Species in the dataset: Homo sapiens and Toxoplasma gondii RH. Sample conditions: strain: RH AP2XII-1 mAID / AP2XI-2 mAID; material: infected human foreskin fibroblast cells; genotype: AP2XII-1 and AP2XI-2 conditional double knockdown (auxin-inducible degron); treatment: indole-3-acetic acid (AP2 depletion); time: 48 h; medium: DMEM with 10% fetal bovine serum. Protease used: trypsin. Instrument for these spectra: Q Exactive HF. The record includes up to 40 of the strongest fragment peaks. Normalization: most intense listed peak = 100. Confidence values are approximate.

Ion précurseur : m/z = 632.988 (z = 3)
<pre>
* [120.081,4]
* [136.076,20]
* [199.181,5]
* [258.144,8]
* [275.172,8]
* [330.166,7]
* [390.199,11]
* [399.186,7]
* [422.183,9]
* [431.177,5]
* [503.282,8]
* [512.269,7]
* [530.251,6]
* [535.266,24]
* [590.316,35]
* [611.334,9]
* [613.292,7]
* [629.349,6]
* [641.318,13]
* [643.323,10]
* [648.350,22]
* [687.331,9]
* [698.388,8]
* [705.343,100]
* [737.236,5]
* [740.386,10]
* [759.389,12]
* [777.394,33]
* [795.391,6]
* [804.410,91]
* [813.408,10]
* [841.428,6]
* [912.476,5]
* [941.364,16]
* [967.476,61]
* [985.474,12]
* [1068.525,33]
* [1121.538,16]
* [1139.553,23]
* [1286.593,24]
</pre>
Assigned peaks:
275.172  y2
390.199  y3
503.282  y4
590.316  y5
705.343  y6
804.410  y7
967.476  y8
1068.525  y9
1139.553  y10
629.349  b6
258.144  y2-NH3
687.331  y6-H2O
740.386  b7-H2O
912.476  b9-H2O
330.166  int(LSE)
431.177  int(DSLD)
136.076  Imm-Y
Assignment: VSLSELEATYVDSLDQK - 0.99
PTMs: none
Chemical formula: C82H133N19O32
Calculated monoisotopic mass: 1895.9364 Da
Backbone bonds with an ion: 10 of 16
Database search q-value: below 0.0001